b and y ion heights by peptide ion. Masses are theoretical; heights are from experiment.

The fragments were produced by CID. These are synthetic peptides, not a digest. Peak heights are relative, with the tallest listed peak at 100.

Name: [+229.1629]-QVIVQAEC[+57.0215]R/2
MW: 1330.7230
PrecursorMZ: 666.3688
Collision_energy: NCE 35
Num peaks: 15
332.148 1 y5^2
335.150 97 y2
358.229 67 b1
457.297 67 b2
464.192 3 y3
535.229 13 y4
570.381 87 b3
669.450 14 b4
762.356 47 y6
797.508 50 b5
868.545 39 b6
875.440 68 y7
974.509 79 y8
997.588 100 b7
1157.619 12 b8

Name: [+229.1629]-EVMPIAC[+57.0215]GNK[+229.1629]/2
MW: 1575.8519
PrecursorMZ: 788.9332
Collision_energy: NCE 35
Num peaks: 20
359.213 38 b1
376.276 8 y1
458.281 53 b2
490.319 3 y2
494.776 3 y7^2
547.340 13 y3
560.296 1 y8^2
589.322 67 b3
686.374 7 b4
707.371 23 y4
778.408 16 y5
799.459 9 b5
870.496 10 b6
891.492 5 y6
988.545 100 y7
1030.526 5 b7
1087.548 2 b8
1119.585 29 y8
1201.591 5 b9
1218.654 15 y9

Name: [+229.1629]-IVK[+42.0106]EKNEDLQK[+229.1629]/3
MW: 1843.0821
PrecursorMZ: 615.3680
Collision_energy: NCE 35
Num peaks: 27
188.642 1 y1^2
252.671 3 y2^2
309.213 3 y3^2
343.254 4 b1
371.239 4 b4^2
376.276 83 y1
431.248 2 y5^2
435.287 24 b5^2
442.323 2 b2
488.269 10 y6^2
492.308 21 b6^2
504.334 97 y2
552.317 7 y7^2
556.829 100 b7^2
617.418 2 y3
670.885 56 b9^2
701.891 4 y9^2
732.445 93 y4
734.914 36 b10^2
741.471 2 b4
751.425 1 y10^2
861.488 16 y5
869.566 7 b5
975.531 17 y6
983.609 3 b6
1112.651 1 b7
1227.678 2 b8